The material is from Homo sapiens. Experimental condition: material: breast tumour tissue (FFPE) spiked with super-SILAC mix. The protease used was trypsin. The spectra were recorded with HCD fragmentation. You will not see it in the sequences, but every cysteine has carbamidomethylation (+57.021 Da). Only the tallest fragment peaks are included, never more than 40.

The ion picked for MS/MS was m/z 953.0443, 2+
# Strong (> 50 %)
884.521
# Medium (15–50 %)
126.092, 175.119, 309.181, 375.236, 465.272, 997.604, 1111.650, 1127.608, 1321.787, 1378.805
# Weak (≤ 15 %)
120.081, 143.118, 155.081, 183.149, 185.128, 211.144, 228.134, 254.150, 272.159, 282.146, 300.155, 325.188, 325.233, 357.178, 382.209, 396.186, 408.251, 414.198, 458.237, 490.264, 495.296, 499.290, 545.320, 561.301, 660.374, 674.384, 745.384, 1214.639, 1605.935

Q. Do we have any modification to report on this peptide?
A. Yes, the peptide carries acetylation on the N-terminus.

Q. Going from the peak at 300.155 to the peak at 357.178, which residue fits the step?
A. Gap: 57.023 | Match: glycine (G) | Residue mass: 57.021

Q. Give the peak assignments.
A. 175.119 y1+ +R, 375.236 y3+ +VT, 490.264 y4+ +D, 561.301 y5+ +A, 674.384 y6+ +L, 884.521 y8+ +PL, 997.604 y9+ +I, 1111.650 y10+ +N, 1321.787 y12+ +PL, 1378.805 y13+ +G, 1605.935 y16+ +GGL, 300.155 b2+ +[+42.0106]-KE, 357.178 b3+ +G, 414.198 b4+ +G, 282.146 b2-H2O+, 396.186 b4-H2O+, 143.118 a1+, 272.159 a2+, 155.081 int(GP), 183.149 int(PL-CO), 185.128 int(LA), 211.144 int(PL), 228.134 int(LN), 325.188 int(PLN), 382.209 int(GPLN)

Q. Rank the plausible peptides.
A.
- [+42.0106]-KEGGLGPLNIPLLADVTR | 98%

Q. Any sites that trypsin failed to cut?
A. Yes, 1; the enzyme did not cut after K1.

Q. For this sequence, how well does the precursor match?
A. The error is +0.5 ppm, given a calculated m/z of 953.0438.